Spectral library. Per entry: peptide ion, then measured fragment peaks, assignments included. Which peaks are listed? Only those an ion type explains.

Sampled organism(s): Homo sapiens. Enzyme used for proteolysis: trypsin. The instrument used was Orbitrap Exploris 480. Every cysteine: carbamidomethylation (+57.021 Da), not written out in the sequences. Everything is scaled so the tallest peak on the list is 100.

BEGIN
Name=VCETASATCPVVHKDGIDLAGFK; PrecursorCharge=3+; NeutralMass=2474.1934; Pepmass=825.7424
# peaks
120.081; 29 [immonium F]
129.102; 37 [y1-H2O]
133.043; 28 [immonium C(cam)]
232.111; 27 [a2]
260.106; 78 [b2]
389.148; 24 [b3]
535.329; 24 [y5]
748.421; 36 [y14 2+]
820.441; 19 [y8]
828.428; 27 [y15 2+]
878.955; 28 [y16 2+]
914.478; 33 [y17 2+]
935.470; 27 [y9]
957.983; 100 [y18 2+]
993.508; 47 [y19 2+]
1044.039; 59 [y20 2+]
1063.582; 21 [y10]
1099.547; 30 [y21-H2O 2+]
1108.564; 49 [y21 2+]
1200.639; 49 [y11]
1299.682; 22 [y12]
1495.824; 34 [y14]
END
Match probability: 0.99

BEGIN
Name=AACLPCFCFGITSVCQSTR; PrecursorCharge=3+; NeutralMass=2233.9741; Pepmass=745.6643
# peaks
120.081; 100 [immonium F]
133.043; 99 [immonium C(cam)]
143.082; 24 [b2]
175.119; 14 [y1]
303.113; 70 [b3]
371.174; 10 [int(CLP)]
405.161; 16 [int(PCF)]
416.195; 22 [b4]
491.262; 13 [y4]
565.190; 18 [int(PCFC)]
651.289; 58 [y5]
750.357; 41 [y6]
837.392; 58 [y7]
938.441; 99 [y8]
1108.544; 25 [y10]
1184.467; 16 [b10]
1255.612; 14 [y11]
END
Match probability: 0.99

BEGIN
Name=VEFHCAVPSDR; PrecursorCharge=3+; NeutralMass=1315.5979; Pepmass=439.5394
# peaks
120.081; 7 [immonium F]
133.043; 4 [immonium C(cam)]
158.093; 3 [y1-NH3]
175.119; 27 [y1]
201.123; 14 [a2]
229.118; 6 [b2]
237.619; 21 [y4 2+]
257.140; 3 [int(FH-CO)]
285.135; 13 [int(FH)]
298.097; 4 [int(HC)]
300.121; 3 [int(PSD)]
337.142; 5 [b5 2+]
360.155; 3 [y3-NH3]
377.179; 15 [y3]
445.166; 6 [int(FHC)]
456.220; 5 [y4-H2O]
457.205; 8 [y4-NH3]
471.216; 13 [y8 2+]
474.231; 100 [y4]
485.252; 3 [a4]
513.250; 4 [b4]
516.205; 3 [int(FHCA)]
544.755; 3 [y9 2+]
573.297; 7 [y5]
574.208; 2 [int(EFHC)]
644.336; 11 [y6]
673.275; 9 [b5]
716.319; 8 [a6]
744.315; 20 [b6]
804.368; 21 [y7]
END
Match probability: 0.99